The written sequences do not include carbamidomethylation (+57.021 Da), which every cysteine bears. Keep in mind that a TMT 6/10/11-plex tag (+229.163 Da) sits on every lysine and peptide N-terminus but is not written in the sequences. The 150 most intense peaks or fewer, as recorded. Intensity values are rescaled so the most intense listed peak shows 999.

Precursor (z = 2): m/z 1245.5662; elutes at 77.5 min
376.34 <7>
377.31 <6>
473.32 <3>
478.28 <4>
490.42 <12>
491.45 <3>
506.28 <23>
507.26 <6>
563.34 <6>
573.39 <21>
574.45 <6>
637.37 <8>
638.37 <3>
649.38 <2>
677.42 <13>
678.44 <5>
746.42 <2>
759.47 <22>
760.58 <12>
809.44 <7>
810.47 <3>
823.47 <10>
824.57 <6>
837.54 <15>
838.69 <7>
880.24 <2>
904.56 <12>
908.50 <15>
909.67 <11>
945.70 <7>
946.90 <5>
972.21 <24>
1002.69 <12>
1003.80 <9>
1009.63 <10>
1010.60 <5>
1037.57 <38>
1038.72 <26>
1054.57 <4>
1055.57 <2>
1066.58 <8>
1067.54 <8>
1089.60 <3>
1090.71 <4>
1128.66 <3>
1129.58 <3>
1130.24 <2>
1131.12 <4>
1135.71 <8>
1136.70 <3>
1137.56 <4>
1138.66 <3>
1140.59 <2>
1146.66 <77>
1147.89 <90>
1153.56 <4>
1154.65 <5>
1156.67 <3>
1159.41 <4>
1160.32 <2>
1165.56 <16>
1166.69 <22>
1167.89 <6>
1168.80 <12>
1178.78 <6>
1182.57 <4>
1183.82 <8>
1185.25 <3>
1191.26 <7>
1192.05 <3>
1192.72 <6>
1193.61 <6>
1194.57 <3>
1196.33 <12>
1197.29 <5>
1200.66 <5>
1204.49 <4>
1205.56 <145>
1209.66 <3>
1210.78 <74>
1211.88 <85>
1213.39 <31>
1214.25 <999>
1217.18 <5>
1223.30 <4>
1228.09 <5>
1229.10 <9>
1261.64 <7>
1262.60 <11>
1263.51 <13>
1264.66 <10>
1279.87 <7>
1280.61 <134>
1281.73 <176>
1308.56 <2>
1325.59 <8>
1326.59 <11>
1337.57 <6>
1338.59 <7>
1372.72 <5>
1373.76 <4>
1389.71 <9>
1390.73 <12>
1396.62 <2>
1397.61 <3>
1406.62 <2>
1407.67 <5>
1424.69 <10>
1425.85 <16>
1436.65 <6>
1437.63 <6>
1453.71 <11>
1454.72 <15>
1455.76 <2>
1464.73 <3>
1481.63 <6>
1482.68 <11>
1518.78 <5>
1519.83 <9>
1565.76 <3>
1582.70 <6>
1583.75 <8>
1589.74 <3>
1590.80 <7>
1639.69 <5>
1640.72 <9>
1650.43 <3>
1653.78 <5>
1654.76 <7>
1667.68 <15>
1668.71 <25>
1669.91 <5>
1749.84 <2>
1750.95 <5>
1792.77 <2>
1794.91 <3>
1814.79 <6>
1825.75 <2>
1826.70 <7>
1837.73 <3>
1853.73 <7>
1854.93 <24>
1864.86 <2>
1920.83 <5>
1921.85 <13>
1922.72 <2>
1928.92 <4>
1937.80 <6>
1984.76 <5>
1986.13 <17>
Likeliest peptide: FEGNCAEQDGSGWWM[+15.9949]NK [99%]
Chemical formula: C102[13C]8H158N26[15N]2O34S2
Theoretical neutral mass: 2489.1146 Da
Cleavages seen: 3 of 16
Source protein: Fibrinogen gamma chain (FGG, P02679)
Position in protein: 348-364
Observed mass: 2489.118 Da
Order not shown by the fragments: F1-E2, G3-E7, Q8-D9, G10-K17
Peak identities: 506.28 b2, 507.26 b2 iso1, 1037.57 b7, 1038.72 b7 iso1, 1210.78 y8, 1280.61 b9

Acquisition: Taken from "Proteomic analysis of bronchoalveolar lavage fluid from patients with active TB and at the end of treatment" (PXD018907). Sample organism: Homo sapiens. Recorded for this sample: material: bronchoalveolar lavage fluid supernatant; mixed groups: active TB pretreatment and end of treatment in one TMT set; extract: albumin and IgG depleted, C18 StageTip fractionated peptides; fraction: fraction 3. Proteins were digested with trypsin. Spectra from Orbitrap Fusion Lumos, fragmentation method CID. Fragment tolerance: 0.5 m/z.